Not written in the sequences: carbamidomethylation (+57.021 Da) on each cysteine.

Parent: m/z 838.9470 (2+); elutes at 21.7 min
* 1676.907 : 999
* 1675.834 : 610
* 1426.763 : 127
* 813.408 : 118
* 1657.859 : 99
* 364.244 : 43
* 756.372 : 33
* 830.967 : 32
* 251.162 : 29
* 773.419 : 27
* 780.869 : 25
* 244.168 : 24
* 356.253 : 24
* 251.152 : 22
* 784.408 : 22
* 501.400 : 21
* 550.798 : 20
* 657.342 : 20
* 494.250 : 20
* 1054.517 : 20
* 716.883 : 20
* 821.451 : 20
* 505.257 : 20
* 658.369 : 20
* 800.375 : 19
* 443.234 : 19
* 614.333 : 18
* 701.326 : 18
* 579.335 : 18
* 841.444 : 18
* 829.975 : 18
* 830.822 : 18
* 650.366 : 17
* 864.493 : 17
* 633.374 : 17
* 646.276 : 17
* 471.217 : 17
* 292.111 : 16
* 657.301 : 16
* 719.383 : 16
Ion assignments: y7 756.372, y8 +G 813.408, y13++ 657.342, y14 +L 1426.763, b2 +LH 251.152, b3 +L 364.244, b5 +SQ 579.335, b6 +A 650.366, b8 +TL 864.493, y4-H2O 443.234, y10-H2O++ 505.257, y15-H2O++ 773.419, p 1676.907
Candidate peptides:
#1 LHLSQATLGHGTATNR [fairly confident, 90%]
Formula: C70H117N25O23 | Monoisotopic mass: 1675.8754 Da | Error: +2.4 ppm | Matched intensity: 55% | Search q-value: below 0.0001 | Measured neutral mass: 1675.879 Da | Order taken from the database: L1-H2, S4-Q5, T7-L8, H10-R16

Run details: Sampled organism(s): Arabidopsis thaliana. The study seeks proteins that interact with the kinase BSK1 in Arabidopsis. Recorded for this sample: material: seedlings; time: 10 days; extract: anti-GFP immunoprecipitation. Proteolysis was carried out with trypsin. Fragment spectra were generated by CID and measured on timsTOF Pro.